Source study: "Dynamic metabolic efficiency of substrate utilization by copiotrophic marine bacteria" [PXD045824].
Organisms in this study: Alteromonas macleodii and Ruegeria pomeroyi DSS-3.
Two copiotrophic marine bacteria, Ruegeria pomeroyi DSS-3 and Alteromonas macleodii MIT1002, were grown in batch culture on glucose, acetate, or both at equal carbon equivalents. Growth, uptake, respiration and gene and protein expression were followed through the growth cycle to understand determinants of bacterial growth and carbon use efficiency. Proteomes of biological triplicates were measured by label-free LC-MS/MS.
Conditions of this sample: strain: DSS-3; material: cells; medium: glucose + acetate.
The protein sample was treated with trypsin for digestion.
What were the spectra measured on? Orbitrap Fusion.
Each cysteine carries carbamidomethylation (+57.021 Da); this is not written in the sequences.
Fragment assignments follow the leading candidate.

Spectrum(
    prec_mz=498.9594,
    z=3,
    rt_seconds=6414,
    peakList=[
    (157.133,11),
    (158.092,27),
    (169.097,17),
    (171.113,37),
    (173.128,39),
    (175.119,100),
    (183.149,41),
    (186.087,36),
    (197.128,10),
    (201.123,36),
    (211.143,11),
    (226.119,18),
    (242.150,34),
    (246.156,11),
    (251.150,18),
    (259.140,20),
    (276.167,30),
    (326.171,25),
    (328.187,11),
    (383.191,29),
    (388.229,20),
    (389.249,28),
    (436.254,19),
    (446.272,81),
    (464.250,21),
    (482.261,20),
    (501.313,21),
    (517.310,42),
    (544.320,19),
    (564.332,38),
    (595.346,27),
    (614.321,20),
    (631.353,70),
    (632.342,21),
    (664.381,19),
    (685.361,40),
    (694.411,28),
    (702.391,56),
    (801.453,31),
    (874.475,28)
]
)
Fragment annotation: 175.12 y1 | 276.17 y2 | 389.25 y3 | 446.27 y4 | 517.31 y5 | 631.35 y6 | 702.39 y7 | 801.45 y8 | 482.26 b5 | 595.35 b6 | 694.41 b7 | 158.09 y1-NH3 | 259.14 y2-NH3 | 614.32 y6-NH3 | 685.36 y7-NH3 | 464.25 b5-H2O | 171.11 int(VA) | 183.15 int(PI-CO) | 186.09 int(AN) | 211.14 int(PI) | 242.15 int(AGI) | 326.17 int(PID) | 328.19 int(DIV) | 383.19 int(GPID)
Hits:
1. VGPIDIVVANAGITR, probability 99%
Formula: C66H115N19O20; Calculated monoisotopic mass: 1493.8566 Da; Matched intensity: 71%; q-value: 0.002; Protein: Acetoacetyl-CoA reductase (phbB, Q5LXA9); Residues: 73-87; Observed mass: 1493.856 Da; Cleavage: one end was not made by the enzyme; Residues the ladder does not order: V1-D5